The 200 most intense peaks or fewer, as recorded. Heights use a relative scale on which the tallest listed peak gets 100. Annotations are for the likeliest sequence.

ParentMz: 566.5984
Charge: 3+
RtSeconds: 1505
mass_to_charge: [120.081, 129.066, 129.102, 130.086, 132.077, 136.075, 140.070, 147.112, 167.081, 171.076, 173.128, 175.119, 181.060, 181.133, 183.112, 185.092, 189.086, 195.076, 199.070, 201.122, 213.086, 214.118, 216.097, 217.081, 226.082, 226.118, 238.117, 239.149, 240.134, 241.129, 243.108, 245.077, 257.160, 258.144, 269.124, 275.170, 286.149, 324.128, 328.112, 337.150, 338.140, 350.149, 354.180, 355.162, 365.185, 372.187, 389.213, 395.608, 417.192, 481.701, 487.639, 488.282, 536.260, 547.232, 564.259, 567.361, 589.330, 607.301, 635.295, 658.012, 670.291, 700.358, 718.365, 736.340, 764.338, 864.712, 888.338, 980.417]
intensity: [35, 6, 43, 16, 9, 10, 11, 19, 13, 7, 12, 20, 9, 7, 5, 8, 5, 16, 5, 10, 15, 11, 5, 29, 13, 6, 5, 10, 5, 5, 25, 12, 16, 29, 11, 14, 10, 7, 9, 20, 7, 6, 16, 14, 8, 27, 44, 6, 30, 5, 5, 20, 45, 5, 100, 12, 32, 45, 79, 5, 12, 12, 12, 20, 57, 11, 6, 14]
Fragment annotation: [(564.259, "b4"), (635.295, "b5"), (764.338, "b6"), (536.260, "a4"), (607.301, "a5"), (389.213, "y3"), (129.102, "y1-H2O"), (120.081, "immonium F"), (589.330, "y5"), (417.192, "b3"), (217.081, "int(TD)"), (258.144, "y2-NH3"), (372.187, "y3-NH3"), (243.108, "int(NQ)"), (488.282, "y4"), (736.340, "a6"), (147.112, "y1"), (257.160, "y2-H2O"), (130.086, "y1-NH3"), (275.170, "y2"), (980.417, "b8"), (718.365, "y6"), (173.128, "int(TV-CO)"), (700.358, "y6-H2O"), (245.077, "int(DE)"), (269.124, "b2-NH3"), (214.118, "int(VN)"), (286.149, "b2"), (201.122, "int(TV)"), (547.232, "b4-NH3"), (481.701, "b8-H2O^2+"), (183.112, "int(TV-H2O)"), (189.086, "int(TD-CO)"), (199.070, "int(TD-H2O)")]
Candidate sequences:
- REMFAETDETVNQK, very strong
Formula: C70H112N20O27S; Theoretical neutral mass: 1696.7726 Da; Precursor error: +0.4 ppm; Protein: Triosephosphate isomerase (tpiA, A0A0B6AIL8); Position in protein: 99-112; Observed mass: 1696.773 Da; Order not fixed by the main ion series: R1-E2, T7-D8

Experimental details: organism=Priestia megaterium NBRC 15308 = ATCC 14581. Proteomic analysis of Priestia megaterium cells on a Q Exactive mass spectrometer. Digestion was done with trypsin. The mass spectrometer used for acquisition was Q Exactive.